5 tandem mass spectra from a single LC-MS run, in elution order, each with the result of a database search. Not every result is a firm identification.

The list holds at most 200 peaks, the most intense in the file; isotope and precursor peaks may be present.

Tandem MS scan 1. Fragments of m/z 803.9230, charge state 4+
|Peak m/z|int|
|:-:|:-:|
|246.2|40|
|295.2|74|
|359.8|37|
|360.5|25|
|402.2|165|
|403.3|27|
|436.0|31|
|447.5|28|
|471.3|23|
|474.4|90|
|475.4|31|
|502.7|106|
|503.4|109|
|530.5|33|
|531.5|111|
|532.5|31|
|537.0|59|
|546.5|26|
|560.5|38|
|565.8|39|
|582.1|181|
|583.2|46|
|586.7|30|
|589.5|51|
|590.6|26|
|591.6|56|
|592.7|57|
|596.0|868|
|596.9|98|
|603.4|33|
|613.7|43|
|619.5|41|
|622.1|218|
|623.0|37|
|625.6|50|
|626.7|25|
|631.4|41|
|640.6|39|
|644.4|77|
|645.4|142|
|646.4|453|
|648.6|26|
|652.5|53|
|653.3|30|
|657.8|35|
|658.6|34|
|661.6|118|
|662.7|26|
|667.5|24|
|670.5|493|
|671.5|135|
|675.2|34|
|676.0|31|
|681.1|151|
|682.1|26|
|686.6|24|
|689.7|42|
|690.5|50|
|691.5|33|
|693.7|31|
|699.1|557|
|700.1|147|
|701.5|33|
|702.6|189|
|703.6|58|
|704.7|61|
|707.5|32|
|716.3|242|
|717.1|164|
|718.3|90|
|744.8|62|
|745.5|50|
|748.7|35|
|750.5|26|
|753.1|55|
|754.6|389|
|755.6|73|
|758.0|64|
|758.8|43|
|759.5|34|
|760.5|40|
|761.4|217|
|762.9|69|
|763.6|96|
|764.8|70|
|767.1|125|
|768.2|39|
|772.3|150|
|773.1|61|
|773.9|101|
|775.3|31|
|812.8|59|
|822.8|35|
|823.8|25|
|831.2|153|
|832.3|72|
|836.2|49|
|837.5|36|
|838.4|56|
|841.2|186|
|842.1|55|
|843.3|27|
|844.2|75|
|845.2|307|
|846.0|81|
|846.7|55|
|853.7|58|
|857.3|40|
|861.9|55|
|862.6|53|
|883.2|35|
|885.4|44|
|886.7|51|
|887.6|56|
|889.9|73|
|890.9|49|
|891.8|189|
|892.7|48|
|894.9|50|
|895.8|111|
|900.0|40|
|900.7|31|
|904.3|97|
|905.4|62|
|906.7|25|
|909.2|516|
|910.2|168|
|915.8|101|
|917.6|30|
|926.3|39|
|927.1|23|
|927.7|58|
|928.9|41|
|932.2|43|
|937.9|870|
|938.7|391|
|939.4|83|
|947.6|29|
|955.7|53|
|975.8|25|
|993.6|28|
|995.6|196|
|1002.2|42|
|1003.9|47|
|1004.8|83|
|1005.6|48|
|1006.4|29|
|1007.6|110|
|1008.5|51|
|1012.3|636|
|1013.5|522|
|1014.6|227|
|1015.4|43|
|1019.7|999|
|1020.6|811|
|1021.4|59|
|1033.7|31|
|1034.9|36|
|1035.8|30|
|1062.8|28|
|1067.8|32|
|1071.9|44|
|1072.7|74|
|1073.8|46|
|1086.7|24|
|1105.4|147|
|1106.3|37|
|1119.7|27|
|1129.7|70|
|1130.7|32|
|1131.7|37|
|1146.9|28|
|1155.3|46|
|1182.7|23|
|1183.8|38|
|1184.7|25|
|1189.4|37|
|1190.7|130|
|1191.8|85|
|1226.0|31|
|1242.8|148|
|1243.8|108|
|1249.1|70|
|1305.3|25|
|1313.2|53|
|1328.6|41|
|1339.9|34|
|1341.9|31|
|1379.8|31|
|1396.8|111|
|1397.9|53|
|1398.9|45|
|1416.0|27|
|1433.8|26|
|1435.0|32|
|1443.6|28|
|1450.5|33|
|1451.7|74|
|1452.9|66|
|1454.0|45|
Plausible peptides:
  [TMT6plex]-M[Oxidation]SINAEDVVVGDLVEVK[Succinyl]GGDRIPADLR	65%
Assignments: 474.4 = y4, 475.4 = y4 13C, 670.5 = y18+++, 681.1 = b11++, 699.1 = y12++, 754.6 = y13-H2O++, 763.6 = y13++, 909.2 = b15++, 937.9 = b24+++, 995.6 = y9-NH3, 1012.3 = y9, 1105.4 = b8, 1106.3 = b8 13C, 1396.8 = y12, 1397.9 = y12 13C

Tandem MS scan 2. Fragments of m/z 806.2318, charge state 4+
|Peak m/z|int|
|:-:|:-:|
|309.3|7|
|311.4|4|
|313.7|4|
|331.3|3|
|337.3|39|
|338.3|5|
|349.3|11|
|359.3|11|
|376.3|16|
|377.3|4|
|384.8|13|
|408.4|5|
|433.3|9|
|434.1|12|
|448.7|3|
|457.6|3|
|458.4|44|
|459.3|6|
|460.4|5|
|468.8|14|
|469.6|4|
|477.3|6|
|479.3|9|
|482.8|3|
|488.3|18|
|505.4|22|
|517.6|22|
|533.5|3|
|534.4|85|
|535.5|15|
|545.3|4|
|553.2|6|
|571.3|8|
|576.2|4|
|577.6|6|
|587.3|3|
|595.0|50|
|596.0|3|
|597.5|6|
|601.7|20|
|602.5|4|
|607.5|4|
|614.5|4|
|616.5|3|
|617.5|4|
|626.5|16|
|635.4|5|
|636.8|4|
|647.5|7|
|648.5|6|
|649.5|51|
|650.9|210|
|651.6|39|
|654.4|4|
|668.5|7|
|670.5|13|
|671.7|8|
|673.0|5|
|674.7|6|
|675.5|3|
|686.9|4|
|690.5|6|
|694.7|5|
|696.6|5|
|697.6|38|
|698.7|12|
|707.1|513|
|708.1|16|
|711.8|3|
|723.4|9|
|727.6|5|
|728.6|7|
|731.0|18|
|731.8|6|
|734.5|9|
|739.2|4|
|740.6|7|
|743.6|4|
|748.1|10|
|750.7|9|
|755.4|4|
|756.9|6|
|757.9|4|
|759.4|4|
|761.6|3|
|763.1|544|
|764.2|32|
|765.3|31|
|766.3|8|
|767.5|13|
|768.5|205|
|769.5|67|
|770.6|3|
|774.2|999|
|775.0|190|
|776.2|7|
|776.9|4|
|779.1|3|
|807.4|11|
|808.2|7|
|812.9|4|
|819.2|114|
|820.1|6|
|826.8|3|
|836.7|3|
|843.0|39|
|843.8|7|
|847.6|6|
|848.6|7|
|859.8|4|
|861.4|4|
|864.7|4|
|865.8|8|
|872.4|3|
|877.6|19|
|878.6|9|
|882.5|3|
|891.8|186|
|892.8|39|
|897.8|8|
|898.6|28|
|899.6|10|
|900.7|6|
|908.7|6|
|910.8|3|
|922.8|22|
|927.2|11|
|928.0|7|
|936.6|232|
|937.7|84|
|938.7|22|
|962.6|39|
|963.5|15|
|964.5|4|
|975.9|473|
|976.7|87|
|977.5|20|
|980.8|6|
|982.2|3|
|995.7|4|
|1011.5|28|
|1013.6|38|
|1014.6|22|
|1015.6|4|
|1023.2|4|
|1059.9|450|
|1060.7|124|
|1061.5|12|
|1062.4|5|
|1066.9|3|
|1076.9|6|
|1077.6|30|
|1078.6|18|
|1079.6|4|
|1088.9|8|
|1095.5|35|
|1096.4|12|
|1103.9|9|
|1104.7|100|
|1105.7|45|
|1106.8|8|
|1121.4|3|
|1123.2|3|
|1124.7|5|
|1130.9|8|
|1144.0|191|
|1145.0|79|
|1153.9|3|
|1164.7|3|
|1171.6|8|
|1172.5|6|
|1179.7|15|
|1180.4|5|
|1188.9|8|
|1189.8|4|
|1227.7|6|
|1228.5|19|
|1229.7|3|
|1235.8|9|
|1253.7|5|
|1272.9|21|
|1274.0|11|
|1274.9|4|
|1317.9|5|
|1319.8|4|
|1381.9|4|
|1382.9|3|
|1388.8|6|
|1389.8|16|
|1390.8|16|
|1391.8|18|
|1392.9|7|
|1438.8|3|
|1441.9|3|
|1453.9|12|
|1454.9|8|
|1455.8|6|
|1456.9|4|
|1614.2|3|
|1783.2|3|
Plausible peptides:
  [TMT6plex]-K[Succinyl]PAAAPAPAPAPAPAPAK[TMT6plex]PK[TMT6plex]EEK[TMT6plex]	90%
Assignments: 458.4 = b1, 459.3 = b1 13C, 505.4 = y2, 517.6 = b8++, 601.7 = b10++, 650.9 = y12+++, 697.6 = b4, 698.7 = b4 13C, 707.1 = y14+++, 763.1 = y16+++, 768.5 = b5, 819.2 = y18+++, 891.8 = y10++, 936.6 = b7, 937.7 = b7 13C, 975.9 = y12++, 1011.5 = y13++, 1059.9 = y14++, 1095.5 = y15++, 1104.7 = b9, 1105.7 = b9 13C, 1144.0 = y16++, 1272.9 = b11, 1274.0 = b11 13C

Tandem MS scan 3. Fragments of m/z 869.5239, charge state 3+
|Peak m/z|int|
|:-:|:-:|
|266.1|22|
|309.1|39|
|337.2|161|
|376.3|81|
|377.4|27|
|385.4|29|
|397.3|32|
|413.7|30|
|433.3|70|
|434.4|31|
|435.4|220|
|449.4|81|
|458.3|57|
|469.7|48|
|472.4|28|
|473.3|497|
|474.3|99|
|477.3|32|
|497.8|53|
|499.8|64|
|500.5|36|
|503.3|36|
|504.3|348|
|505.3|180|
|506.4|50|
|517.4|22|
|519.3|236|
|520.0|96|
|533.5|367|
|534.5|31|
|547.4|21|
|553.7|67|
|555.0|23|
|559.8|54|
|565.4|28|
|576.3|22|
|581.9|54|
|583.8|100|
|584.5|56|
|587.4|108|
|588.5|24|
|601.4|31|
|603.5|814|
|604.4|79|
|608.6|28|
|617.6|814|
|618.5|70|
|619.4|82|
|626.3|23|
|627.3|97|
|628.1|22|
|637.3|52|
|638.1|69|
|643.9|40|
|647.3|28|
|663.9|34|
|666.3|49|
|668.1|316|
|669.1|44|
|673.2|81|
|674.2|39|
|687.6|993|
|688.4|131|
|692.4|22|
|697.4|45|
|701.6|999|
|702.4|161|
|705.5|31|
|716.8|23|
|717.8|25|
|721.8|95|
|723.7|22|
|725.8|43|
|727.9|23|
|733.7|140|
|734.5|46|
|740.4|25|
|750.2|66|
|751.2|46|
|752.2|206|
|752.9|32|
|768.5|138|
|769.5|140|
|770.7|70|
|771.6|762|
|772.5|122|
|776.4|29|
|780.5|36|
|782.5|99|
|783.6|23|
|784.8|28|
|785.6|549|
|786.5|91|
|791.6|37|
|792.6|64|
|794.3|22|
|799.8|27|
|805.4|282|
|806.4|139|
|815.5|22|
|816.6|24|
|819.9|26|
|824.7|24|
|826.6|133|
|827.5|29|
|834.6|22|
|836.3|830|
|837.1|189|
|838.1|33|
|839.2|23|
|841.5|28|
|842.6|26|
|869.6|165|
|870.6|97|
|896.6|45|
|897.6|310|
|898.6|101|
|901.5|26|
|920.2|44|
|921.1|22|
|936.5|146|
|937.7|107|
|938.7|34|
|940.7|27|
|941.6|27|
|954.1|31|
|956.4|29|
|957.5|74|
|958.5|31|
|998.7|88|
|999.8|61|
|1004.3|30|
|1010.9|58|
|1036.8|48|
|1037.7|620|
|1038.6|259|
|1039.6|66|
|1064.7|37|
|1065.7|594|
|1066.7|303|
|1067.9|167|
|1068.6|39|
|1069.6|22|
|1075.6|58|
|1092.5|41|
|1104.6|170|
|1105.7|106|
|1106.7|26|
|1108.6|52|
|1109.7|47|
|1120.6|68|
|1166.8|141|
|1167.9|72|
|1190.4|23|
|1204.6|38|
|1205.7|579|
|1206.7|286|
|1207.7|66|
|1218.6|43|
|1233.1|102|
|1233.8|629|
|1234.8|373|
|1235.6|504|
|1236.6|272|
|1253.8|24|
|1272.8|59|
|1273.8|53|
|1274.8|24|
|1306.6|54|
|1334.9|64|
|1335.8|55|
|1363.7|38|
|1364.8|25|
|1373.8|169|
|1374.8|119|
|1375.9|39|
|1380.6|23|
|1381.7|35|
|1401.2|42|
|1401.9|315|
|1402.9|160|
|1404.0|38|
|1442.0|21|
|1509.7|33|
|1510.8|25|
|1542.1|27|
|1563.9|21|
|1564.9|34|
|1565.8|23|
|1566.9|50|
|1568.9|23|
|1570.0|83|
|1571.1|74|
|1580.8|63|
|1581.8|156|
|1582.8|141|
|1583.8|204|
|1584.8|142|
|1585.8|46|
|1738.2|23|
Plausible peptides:
  [TMT6plex]-K[TMT6plex]PAAAPAPAPAPAPAPAK[Succinyl]PK[TMT6plex]	50%
Assignments: 376.3 = y1, 377.4 = y1 13C, 435.4 = y5++, 449.4 = b5++, 473.3 = y2, 474.3 = y2 13C, 519.3 = y7++, 533.5 = b7++, 587.4 = b1, 588.5 = b1 13C, 603.5 = y9++, 617.6 = b9++, 687.6 = y11++, 701.6 = b11++ or y3, 771.6 = y13++, 772.5 = y4, 785.6 = b13++, 826.6 = b4, 827.5 = b4 13C, 897.6 = b5, 898.6 = b5 13C, 1037.7 = y7, 1038.6 = y7 13C, 1065.7 = b7, 1066.7 = b7 13C, 1108.6 = y8, 1205.7 = y9, 1206.7 = y9 13C, 1233.8 = b9, 1234.8 = b9 13C, 1373.8 = y11, 1374.8 = y11 13C, 1401.9 = b11, 1402.9 = b11 13C, 1570.0 = b13, 1571.1 = b13 13C

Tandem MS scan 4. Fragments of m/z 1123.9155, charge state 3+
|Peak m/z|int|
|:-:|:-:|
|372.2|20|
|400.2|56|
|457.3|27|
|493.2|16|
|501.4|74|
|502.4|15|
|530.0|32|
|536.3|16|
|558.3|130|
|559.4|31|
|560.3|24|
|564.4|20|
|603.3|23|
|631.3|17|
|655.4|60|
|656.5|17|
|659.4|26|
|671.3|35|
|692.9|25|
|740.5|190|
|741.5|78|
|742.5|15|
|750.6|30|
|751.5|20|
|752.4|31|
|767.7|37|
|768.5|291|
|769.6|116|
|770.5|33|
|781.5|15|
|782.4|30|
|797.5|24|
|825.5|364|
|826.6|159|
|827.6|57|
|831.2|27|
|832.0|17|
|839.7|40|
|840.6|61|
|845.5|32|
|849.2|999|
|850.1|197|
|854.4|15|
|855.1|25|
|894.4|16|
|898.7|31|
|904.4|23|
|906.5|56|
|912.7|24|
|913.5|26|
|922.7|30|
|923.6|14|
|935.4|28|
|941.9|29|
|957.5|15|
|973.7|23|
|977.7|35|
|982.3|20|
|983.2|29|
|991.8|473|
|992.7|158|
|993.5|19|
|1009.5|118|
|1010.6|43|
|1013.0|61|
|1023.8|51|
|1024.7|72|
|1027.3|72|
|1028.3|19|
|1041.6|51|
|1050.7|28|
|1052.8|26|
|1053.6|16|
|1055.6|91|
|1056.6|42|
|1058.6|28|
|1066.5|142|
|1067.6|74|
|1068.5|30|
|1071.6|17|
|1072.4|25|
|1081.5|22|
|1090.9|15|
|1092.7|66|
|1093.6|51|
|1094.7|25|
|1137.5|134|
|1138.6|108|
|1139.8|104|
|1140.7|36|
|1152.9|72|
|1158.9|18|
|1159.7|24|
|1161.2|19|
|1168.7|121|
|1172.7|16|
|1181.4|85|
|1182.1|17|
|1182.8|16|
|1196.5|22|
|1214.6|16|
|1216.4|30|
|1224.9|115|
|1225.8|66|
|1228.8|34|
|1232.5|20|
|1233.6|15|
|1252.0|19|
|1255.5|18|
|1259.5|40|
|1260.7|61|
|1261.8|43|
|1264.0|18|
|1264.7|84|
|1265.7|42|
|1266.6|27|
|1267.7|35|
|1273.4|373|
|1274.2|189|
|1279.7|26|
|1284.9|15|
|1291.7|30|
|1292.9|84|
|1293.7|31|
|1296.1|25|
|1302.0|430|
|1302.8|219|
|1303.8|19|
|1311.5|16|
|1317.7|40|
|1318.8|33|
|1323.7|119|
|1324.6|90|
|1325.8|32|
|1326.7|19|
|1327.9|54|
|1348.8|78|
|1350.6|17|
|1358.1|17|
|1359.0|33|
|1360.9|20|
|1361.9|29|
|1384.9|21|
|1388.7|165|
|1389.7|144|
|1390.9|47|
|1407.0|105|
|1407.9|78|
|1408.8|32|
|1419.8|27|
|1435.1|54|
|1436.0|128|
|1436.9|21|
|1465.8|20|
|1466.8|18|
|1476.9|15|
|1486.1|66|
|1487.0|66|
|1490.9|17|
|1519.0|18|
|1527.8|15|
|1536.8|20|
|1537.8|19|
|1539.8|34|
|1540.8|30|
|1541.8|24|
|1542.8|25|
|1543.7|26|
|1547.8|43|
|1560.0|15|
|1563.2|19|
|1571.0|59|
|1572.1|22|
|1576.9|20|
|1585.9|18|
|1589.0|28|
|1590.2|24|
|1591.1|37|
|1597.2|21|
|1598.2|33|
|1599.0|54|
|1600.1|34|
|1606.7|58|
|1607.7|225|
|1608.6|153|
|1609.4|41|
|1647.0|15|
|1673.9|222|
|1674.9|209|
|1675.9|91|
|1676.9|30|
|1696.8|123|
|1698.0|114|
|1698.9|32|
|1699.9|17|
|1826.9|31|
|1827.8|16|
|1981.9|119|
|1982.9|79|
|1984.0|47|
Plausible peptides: unknown

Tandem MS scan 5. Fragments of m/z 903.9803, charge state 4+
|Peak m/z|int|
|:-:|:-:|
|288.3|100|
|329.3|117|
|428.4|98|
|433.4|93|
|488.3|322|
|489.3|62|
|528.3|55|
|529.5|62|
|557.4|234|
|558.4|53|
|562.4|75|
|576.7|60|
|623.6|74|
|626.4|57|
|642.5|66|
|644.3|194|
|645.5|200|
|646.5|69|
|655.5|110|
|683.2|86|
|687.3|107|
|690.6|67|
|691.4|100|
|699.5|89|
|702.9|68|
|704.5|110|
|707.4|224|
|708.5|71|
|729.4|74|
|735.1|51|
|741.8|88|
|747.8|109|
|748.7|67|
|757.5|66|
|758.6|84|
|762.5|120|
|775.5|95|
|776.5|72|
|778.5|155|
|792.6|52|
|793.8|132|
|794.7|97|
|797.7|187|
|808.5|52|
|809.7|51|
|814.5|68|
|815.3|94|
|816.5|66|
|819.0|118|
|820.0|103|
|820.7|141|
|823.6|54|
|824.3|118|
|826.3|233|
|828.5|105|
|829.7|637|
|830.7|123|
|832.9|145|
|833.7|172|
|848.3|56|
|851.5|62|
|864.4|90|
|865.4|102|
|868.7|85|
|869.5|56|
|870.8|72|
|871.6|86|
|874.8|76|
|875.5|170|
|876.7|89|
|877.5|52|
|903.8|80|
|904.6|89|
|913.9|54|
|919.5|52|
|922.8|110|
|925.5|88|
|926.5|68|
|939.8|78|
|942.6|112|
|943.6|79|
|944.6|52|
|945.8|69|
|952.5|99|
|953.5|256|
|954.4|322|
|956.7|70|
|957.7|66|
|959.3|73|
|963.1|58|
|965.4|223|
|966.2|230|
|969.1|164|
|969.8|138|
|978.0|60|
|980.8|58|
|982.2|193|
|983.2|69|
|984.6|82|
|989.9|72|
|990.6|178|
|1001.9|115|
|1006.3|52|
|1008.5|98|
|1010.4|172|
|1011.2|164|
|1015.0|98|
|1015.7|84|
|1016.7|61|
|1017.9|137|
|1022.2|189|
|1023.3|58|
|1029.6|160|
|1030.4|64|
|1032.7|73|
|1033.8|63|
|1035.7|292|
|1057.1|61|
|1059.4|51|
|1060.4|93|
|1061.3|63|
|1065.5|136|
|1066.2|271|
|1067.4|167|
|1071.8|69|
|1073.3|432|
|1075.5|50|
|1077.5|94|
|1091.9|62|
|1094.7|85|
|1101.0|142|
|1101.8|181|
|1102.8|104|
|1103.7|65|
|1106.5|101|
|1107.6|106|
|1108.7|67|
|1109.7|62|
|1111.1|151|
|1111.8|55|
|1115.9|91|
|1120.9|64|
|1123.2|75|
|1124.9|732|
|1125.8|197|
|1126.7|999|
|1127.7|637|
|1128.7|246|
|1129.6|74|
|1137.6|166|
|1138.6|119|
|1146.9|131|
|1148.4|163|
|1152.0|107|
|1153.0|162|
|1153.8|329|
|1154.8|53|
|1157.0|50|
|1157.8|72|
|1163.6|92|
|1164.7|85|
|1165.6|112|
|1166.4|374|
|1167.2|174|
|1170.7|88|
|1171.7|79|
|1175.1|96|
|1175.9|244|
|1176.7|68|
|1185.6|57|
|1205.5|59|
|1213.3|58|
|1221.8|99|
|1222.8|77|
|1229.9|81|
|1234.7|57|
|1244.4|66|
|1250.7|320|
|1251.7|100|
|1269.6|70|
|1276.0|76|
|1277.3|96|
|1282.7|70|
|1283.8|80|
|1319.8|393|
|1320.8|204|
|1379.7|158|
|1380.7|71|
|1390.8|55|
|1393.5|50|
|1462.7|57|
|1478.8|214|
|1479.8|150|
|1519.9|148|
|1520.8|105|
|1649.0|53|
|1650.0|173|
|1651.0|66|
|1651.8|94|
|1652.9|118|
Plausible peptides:
  [TMT6plex]-TNFDAFPDK[TMT6plex]VAIQLN[Deamidated]DTHPSLAIPELMR	80%
  [TMT6plex]-TNFDAFPDK[TMT6plex]VAIQ[Deamidated]LNDTHPSLAIPELMR	10%
  [TMT6plex]-TNFDAFPDK[TMT6plex]VAIQLNDTHPSLAIPELMR picked at isotope +1	5%
Assignments for the leading candidate: 645.5 = y5, 646.5 = y5 13C, 707.4 = b4, 708.5 = b4 13C, 758.6 = y6, 778.5 = b5, 829.7 = y7, 830.7 = y7 13C, 925.5 = b6, 942.6 = y8, 943.6 = y8 13C, 1010.4 = b14++, 1029.6 = y9, 1030.4 = y9 13C, 1060.4 = y19++, 1124.9 = b16++, 1126.7 = y10, 1127.7 = y10 13C, 1137.6 = b8, 1138.6 = b8 13C, 1175.9 = b17++, 1244.4 = b18++

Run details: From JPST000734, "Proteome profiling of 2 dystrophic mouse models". Sample from Mus musculus. Recorded for this sample: strain: C57BL/6 background; material: tibialis anterior muscle; health: mixed: healthy and Duchenne muscular dystrophy models; time: 16 weeks of age; multiplexed genotypes: wild type, mdx, mdx52 (3 mice each). Enzyme used for proteolysis: trypsin. MS instrument: Q Exactive | fragmentation: CID. Fragment m/z values are accurate only to about 0.5.